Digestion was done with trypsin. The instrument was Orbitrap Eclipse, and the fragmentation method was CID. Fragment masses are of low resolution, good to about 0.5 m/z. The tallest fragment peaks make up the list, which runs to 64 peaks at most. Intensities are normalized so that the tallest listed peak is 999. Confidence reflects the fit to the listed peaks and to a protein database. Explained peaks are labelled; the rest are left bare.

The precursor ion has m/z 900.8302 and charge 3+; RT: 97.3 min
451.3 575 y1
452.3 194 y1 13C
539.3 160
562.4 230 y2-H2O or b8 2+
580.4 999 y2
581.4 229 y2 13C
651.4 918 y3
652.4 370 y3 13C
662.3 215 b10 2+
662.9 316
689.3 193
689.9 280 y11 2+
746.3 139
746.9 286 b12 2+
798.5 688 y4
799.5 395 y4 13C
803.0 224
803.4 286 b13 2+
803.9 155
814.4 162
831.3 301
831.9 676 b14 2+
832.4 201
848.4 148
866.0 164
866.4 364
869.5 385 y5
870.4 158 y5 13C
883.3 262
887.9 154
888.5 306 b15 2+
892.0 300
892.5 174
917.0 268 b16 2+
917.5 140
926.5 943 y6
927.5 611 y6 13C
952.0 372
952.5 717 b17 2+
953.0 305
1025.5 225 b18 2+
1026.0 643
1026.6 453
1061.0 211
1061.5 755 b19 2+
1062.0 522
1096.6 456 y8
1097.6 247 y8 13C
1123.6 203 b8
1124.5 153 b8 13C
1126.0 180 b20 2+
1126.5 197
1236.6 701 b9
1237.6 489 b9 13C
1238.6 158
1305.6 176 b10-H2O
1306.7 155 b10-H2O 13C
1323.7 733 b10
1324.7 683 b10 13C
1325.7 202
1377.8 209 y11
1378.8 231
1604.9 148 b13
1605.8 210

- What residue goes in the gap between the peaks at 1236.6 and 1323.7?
  The residue mass of serine (S) is 87.0, which matches the gap of 87.1.

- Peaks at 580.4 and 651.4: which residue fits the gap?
  A difference of 71.0 is observed; it matches alanine (A), residue mass 71.0.

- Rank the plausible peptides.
  (tmtpro)-MTLADGTELSPALGIGAFAEK(tmtpro) - confident